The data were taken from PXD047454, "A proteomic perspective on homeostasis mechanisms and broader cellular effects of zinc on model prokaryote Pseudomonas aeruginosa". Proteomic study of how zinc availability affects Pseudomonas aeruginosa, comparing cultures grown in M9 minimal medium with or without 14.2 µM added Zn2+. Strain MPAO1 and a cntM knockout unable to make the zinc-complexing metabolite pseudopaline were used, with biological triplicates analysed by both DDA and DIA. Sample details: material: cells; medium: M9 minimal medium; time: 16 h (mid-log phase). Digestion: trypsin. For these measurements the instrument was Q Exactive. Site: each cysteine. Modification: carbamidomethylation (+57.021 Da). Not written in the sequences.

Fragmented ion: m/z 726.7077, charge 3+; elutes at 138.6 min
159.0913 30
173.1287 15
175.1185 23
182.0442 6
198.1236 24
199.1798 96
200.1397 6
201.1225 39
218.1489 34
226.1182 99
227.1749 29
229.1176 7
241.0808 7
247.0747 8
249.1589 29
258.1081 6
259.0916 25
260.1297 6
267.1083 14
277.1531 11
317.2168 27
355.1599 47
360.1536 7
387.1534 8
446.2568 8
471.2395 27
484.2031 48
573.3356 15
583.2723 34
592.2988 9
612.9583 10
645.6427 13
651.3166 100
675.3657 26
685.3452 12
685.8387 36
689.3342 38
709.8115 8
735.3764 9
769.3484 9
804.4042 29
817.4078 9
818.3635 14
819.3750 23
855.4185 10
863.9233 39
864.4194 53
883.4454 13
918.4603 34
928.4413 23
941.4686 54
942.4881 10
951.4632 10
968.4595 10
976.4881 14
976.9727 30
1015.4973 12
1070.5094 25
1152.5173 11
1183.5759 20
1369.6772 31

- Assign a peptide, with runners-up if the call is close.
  {"LLPQEEVWLEHESAAEVAK": 0.99}

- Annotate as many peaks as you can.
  {"y2": 218.1489, "y3": 317.2168, "y4": 446.2568, "y7": 675.3657, "y8": 804.4042, "y9": 941.4686, "y9++": 471.2395, "y10": 1070.5094, "y11": 1183.5759, "y11++": 592.2988, "y12": 1369.6772, "y12++": 685.3452, "y15++": 863.9233, "y17++": 976.4881, "y17+++": 651.3166, "b2": 227.1749, "y2-H2O": 200.1397, "y2-NH3": 201.1225, "y15-NH3++": 855.4185, "a2": 199.1798, "internal PQE": 355.1599, "internal QEE": 387.1534, "internal PQEE": 484.2031, "internal PQEEV": 583.2723, "internal PQEEVW": 769.3484, "imm. W": 159.0913, "y15++ isotope": 864.4194}